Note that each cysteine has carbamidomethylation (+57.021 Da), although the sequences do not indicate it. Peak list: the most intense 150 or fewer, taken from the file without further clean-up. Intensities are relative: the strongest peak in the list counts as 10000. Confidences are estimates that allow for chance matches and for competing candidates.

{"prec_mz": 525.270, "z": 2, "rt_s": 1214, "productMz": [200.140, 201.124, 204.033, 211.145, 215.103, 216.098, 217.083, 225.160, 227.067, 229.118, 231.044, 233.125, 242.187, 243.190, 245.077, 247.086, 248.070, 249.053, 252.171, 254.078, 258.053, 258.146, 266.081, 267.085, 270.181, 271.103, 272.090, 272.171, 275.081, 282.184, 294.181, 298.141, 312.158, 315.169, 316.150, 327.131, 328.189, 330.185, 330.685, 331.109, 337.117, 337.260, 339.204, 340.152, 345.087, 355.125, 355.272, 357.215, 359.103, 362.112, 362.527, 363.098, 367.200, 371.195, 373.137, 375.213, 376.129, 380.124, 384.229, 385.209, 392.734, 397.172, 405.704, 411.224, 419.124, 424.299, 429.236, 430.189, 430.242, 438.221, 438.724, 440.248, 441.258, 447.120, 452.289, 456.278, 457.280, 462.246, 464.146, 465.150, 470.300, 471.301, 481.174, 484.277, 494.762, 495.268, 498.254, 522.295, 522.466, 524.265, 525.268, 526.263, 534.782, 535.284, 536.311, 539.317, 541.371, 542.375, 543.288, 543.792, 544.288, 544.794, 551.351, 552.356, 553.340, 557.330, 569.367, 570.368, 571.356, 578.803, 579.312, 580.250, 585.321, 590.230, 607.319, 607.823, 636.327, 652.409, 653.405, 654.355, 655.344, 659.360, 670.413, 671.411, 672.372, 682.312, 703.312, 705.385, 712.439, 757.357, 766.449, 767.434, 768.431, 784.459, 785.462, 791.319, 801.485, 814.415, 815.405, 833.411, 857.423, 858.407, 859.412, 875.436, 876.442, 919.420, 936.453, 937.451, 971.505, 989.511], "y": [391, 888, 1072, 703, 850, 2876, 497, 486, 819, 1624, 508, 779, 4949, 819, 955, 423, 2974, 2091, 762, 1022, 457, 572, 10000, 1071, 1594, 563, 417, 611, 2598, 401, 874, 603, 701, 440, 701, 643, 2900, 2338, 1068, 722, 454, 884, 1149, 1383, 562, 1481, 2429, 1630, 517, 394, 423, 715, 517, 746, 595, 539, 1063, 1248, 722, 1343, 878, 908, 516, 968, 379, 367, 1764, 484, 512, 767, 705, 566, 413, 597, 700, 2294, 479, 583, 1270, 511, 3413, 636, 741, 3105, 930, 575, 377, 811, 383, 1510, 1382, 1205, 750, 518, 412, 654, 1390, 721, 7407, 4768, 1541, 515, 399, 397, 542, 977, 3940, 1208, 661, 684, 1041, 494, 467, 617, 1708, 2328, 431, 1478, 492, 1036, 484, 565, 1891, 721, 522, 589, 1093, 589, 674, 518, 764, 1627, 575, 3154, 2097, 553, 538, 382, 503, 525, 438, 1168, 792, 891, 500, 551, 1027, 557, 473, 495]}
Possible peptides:
* LKLDVTNCS 99%
Modified residues: only the fixed ones
Theoretical neutral mass: 1048.5223 Da
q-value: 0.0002
Taxon: Galleria mellonella
Order taken from the database: C8-S9
Fragment annotation:
266.08: y2+
380.12: y3+
481.17: y4+
936.45: y8+
242.19: b2+
355.27: b3+
470.30: b4+
569.37: b5+
670.41: b6+
784.46: b7+
392.73: b7++
248.07: y2-H2O+
362.11: y3-H2O+
363.10: y3-NH3+
464.15: y4-NH3+
791.32: y7-NH3+
919.42: y8-NH3+
225.16: b2-NH3+
337.26: b3-H2O+
452.29: b4-H2O+
551.35: b5-H2O+
652.41: b6-H2O+
766.45: b7-H2O+
767.43: b7-NH3+
541.37: a5+
525.27: precursor++
298.14: DVT-H2O internal
315.17: VTN internal
316.15: DVT internal
328.19: LDV internal
357.22: KLD internal
376.13: TNC internal
429.24: LDVT internal
243.19: b2+ isotope
267.09: y2+ isotope
430.24: LDVT internal isotope
465.15: y4-NH3+ isotope
471.30: b4+ isotope
542.38: a5+ isotope
570.37: b5+ isotope
671.41: b6+ isotope
768.43: b7-NH3+ isotope
785.46: b7+ isotope
937.45: y8+ isotope

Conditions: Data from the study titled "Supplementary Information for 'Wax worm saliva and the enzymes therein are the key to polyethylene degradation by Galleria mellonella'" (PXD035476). Sample source (organism): Galleria mellonella. Experimental condition: material: saliva; time: larva; medium: beeswax. The sample was digested using trypsin. Instrument used: Q Exactive HF.